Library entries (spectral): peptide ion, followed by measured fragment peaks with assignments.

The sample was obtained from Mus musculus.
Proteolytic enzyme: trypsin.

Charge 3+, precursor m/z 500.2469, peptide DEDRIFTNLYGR
Mz 102.055 Int 8 E immonium
Mz 110.072 Int 11
Mz 120.081 Int 37 F immonium
Mz 129.102 Int 14
Mz 130.086 Int 9
Mz 136.076 Int 57 Y immonium
Mz 144.081 Int 4
Mz 147.113 Int 11
Mz 157.133 Int 5
Mz 158.092 Int 5 y1-NH3
Mz 173.092 Int 5
Mz 173.128 Int 38
Mz 175.119 Int 32 y1
Mz 181.060 Int 4
Mz 187.143 Int 6
Mz 199.070 Int 5
Mz 201.123 Int 28
Mz 215.138 Int 7
Mz 217.081 Int 13 a2
Mz 229.117 Int 9
Mz 232.140 Int 13 y2
Mz 235.142 Int 5
Mz 237.122 Int 5
Mz 239.174 Int 5
Mz 245.075 Int 5 b2
Mz 288.203 Int 100
Mz 302.168 Int 9
Mz 310.175 Int 4
Mz 312.138 Int 4
Mz 312.177 Int 61
Mz 316.154 Int 5
Mz 374.682 Int 4
Mz 378.175 Int 4 y3-NH3
Mz 395.204 Int 29 y3
Mz 427.204 Int 5
Mz 483.254 Int 6
Mz 484.275 Int 4
Mz 508.288 Int 14 y4
Mz 516.203 Int 12 b4
Mz 590.264 Int 9
Mz 595.301 Int 7
Mz 601.289 Int 3 a5
Mz 605.299 Int 6 y5-NH3
Mz 613.306 Int 4
Mz 619.314 Int 7 y10-NH3++
Mz 622.328 Int 12 y5
Mz 627.830 Int 13 y10++
Mz 629.288 Int 11 b5
Mz 631.299 Int 9
Mz 691.315 Int 20
Mz 706.346 Int 6 y6-NH3
Mz 712.377 Int 5
Mz 723.374 Int 9 y6
Mz 760.340 Int 10
Mz 766.364 Int 4
Mz 776.356 Int 7 b6
Mz 794.360 Int 7
Mz 804.404 Int 10
Mz 805.396 Int 7
Mz 859.404 Int 10 b7-H2O
Mz 875.435 Int 18
Mz 877.413 Int 6 b7
Mz 923.406 Int 6
Mz 991.448 Int 10 b8
Probability: 99%

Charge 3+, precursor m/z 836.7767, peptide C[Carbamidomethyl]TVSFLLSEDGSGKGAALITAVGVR
Mz 110.071 Int 11
Mz 120.081 Int 29 F immonium
Mz 129.102 Int 27
Mz 133.043 Int 30 a1
Mz 136.075 Int 22
Mz 143.081 Int 9 int. AA
Mz 143.118 Int 13 int. AV-CO
Mz 153.065 Int 15
Mz 159.091 Int 12
Mz 171.076 Int 28
Mz 171.112 Int 14 int. AV
Mz 175.119 Int 32 y1
Mz 186.123 Int 12 int. GK
Mz 189.070 Int 18
Mz 201.123 Int 9 int. TV
Mz 234.090 Int 53 a2
Mz 235.109 Int 18 int. SF
Mz 244.074 Int 73 b2-H2O
Mz 262.085 Int 63 b2
Mz 270.179 Int 23
Mz 331.208 Int 17 y3
Mz 343.143 Int 60 b3-H2O
Mz 348.191 Int 27 int. SFL
Mz 361.152 Int 24 b3
Mz 430.174 Int 23 b4-H2O
Mz 430.278 Int 10 y4
Mz 448.185 Int 11 b4
Mz 501.314 Int 16 y5
Mz 530.295 Int 9
Mz 577.246 Int 11 b5-H2O
Mz 602.362 Int 43 y6
Mz 666.371 Int 17
Mz 666.859 Int 29
Mz 678.899 Int 22 y15++
Mz 715.447 Int 36 y7
Mz 716.344 Int 19
Mz 716.861 Int 10
Mz 736.418 Int 18 y16++
Mz 736.910 Int 10
Mz 800.934 Int 19 y17++
Mz 804.071 Int 10
Mz 828.541 Int 26 y8
Mz 829.526 Int 10
Mz 844.452 Int 57 y18++
Mz 899.563 Int 30 y9
Mz 900.996 Int 67 y19++
Mz 957.535 Int 65 y20++
Mz 970.598 Int 16 y10
Mz 1027.627 Int 85 y11
Mz 1031.067 Int 37 y21++
Mz 1065.575 Int 13 y22-H2O++
Mz 1074.586 Int 100 y22++
Mz 1113.554 Int 11
Mz 1124.127 Int 45 y23++
Mz 1125.104 Int 22
Mz 1155.724 Int 9 y12
Mz 1212.750 Int 23 y13
Mz 1331.720 Int 18
Mz 1332.716 Int 46
Mz 1356.800 Int 17 y15
Mz 1357.781 Int 11
Mz 1471.813 Int 12 y16
Mz 1600.873 Int 10 y17
Mz 1687.912 Int 18 y18
Probability: 99%

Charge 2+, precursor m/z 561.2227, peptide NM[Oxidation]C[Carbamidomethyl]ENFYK
Mz 101.071 Int 20
Mz 102.055 Int 13 E immonium
Mz 104.053 Int 7 M immonium
Mz 110.072 Int 20
Mz 112.087 Int 7
Mz 115.087 Int 6
Mz 120.081 Int 17 F immonium
Mz 129.066 Int 7
Mz 129.102 Int 68 y1-H2O
Mz 130.086 Int 27 y1-NH3
Mz 136.076 Int 46 Y immonium
Mz 147.113 Int 50 y1
Mz 153.066 Int 8
Mz 155.081 Int 8
Mz 157.109 Int 7
Mz 157.133 Int 9
Mz 158.092 Int 21
Mz 170.092 Int 14
Mz 171.113 Int 7
Mz 173.092 Int 13
Mz 173.128 Int 12
Mz 175.119 Int 100
Mz 181.061 Int 26
Mz 183.113 Int 9
Mz 191.045 Int 13
Mz 197.127 Int 15
Mz 198.087 Int 9 b2-CH4SO
Mz 200.140 Int 6
Mz 204.134 Int 11
Mz 212.104 Int 8
Mz 215.139 Int 16
Mz 226.119 Int 7
Mz 233.091 Int 6
Mz 242.151 Int 12
Mz 254.150 Int 8
Mz 258.146 Int 10
Mz 259.140 Int 40
Mz 262.086 Int 10 b2
Mz 268.164 Int 19
Mz 272.168 Int 10
Mz 274.188 Int 8
Mz 310.176 Int 22 y2
Mz 312.168 Int 7
Mz 330.178 Int 36
Mz 369.214 Int 9
Mz 387.223 Int 11
Mz 404.124 Int 7 int. C[Carbamidomethyl]EN
Mz 431.225 Int 12
Mz 457.248 Int 9 y3
Mz 482.272 Int 7
Mz 499.298 Int 7
Mz 512.194 Int 16
Mz 517.310 Int 42
Mz 526.301 Int 12
Mz 528.771 Int 6
Mz 543.331 Int 53
Mz 544.309 Int 54
Mz 551.194 Int 6 int. C[Carbamidomethyl]ENF
Mz 571.288 Int 17 y4
Mz 682.322 Int 7 y5-H2O
Mz 695.412 Int 14
Mz 700.329 Int 29 y5
Mz 793.386 Int 20
Mz 860.358 Int 20 y6
Probability: 99%

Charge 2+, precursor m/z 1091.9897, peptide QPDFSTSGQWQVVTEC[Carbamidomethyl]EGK
Mz 120.081 Int 16 F immonium
Mz 126.054 Int 6
Mz 129.102 Int 10 y1-H2O
Mz 138.055 Int 24
Mz 147.112 Int 5 y1
Mz 168.066 Int 12
Mz 171.076 Int 5
Mz 181.096 Int 5
Mz 186.075 Int 5
Mz 204.086 Int 17
Mz 204.134 Int 25 y2
Mz 208.107 Int 10 b2-H2O
Mz 209.091 Int 16 b2-NH3
Mz 213.086 Int 5 int. PD
Mz 235.107 Int 22 int. FS
Mz 290.081 Int 10 int. EC[Carbamidomethyl]
Mz 302.122 Int 7
Mz 315.165 Int 8 y3-H2O
Mz 323.134 Int 8 b3-H2O
Mz 324.119 Int 38 b3-NH3
Mz 332.122 Int 6 int. DFS-H2O
Mz 333.177 Int 11 y3
Mz 347.102 Int 5 int. C[Carbamidomethyl]EG
Mz 350.133 Int 5 int. DFS
Mz 366.137 Int 7
Mz 440.262 Int 17
Mz 443.192 Int 51
Mz 470.204 Int 5 b4-H2O
Mz 471.187 Int 31 b4-NH3
Mz 493.207 Int 44 y4
Mz 530.225 Int 5
Mz 540.208 Int 15
Mz 558.219 Int 19 b5-NH3
Mz 604.238 Int 7 y5-H2O
Mz 622.250 Int 29 y5
Mz 641.254 Int 13
Mz 710.282 Int 6
Mz 723.296 Int 95 y6
Mz 728.285 Int 11
Mz 802.339 Int 5 b8-H2O
Mz 822.364 Int 59 y7
Mz 921.431 Int 37 y8
Mz 930.399 Int 12 b9-H2O
Mz 1032.468 Int 8 y9-NH3
Mz 1033.458 Int 5
Mz 1049.495 Int 19 y9
Mz 1073.973 Int 5
Mz 1074.468 Int 10
Mz 1082.984 Int 57 precursor-H2O++
Mz 1083.483 Int 100 precursor-NH3++
Mz 1116.471 Int 7 b10-H2O
Mz 1117.467 Int 14 b10-NH3
Mz 1235.574 Int 26 y10
Mz 1244.545 Int 12 b11-H2O
Mz 1245.532 Int 7 b11-NH3
Mz 1343.598 Int 12 b12-H2O
Mz 1363.608 Int 5 y11
Mz 1420.659 Int 20 y12
Mz 1442.678 Int 13 b13-H2O
Mz 1443.661 Int 9 b13-NH3
Mz 1507.682 Int 13 y13
Mz 1608.741 Int 8 y14
Mz 1672.771 Int 5 b15-H2O
Mz 1695.749 Int 7 y15
Probability: 99%